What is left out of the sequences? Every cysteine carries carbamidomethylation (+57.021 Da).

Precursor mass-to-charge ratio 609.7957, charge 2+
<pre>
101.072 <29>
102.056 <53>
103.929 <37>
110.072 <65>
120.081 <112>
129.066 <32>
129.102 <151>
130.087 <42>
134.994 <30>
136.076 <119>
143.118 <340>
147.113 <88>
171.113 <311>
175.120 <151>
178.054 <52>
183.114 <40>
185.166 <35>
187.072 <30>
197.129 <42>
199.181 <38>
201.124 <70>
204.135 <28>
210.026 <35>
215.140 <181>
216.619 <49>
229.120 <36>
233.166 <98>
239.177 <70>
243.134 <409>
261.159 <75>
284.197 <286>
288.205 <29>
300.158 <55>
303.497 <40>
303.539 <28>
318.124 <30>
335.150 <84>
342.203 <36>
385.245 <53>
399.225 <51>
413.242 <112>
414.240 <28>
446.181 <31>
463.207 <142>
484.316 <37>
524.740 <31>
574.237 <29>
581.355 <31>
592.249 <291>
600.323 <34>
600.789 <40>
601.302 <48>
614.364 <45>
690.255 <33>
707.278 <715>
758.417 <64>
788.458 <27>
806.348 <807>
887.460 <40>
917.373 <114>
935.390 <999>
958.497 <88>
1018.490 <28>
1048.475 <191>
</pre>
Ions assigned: 175.120 (y1 +R) | 335.150 (y2 +C) | 463.207 (y3 +Q) | 592.249 (y4 +E) | 707.278 (y5 +D) | 806.348 (y6 +V) | 935.390 (y7 +E) | 1048.475 (y8 +I) | 524.740 (y8²⁺) | 171.113 (b2 +GL) | 284.197 (b3 +I) | 413.242 (b4 +E) | 318.124 (y2-NH3) | 446.181 (y3-NH3) | 574.237 (y4-H2O) | 690.255 (y5-NH3) | 917.373 (y7-H2O) | 143.118 (a2) | 385.245 (a4) | 600.789 (parent-H2O²⁺) | 201.124 (internal-EV-CO) | 215.140 (internal-IE-CO) | 229.120 (internal-EV) | 243.134 (internal-IE) | 342.203 (internal-IEV) | 101.072 (Imm-Q) | 102.056 (Imm-E)
Possible identities:
  GLIEVDEQCR, probability 0.99
Modified residues: only the fixed ones; Chemical formula: C49H83N15O19S; Precursor error: +4.8 ppm; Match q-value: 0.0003; Measured neutral mass: 1217.577 Da

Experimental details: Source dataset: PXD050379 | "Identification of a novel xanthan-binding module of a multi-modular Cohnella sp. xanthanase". Sample origin: Cohnella sp. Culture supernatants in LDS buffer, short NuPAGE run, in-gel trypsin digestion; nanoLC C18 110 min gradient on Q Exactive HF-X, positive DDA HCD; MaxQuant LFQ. Digestion: trypsin. The method of fragmentation was HCD.